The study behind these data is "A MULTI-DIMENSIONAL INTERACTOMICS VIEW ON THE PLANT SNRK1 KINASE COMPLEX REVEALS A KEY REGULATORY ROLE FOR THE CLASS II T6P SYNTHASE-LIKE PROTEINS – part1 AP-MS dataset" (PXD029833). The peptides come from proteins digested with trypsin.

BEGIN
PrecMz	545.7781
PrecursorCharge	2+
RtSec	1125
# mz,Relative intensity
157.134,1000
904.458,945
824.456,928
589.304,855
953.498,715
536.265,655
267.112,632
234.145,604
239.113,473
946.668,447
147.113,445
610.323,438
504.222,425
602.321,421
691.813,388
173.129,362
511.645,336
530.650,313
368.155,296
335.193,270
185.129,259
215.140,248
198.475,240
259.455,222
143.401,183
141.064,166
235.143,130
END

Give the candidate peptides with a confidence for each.
- HETIFQTSK	confident

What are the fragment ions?
147.113 is y1; 234.145 is y2; 239.113 is a2; 267.112 is b2; 335.193 is y3; 368.155 is b3; 610.323 is y5; 824.456 is y7; 953.498 is y8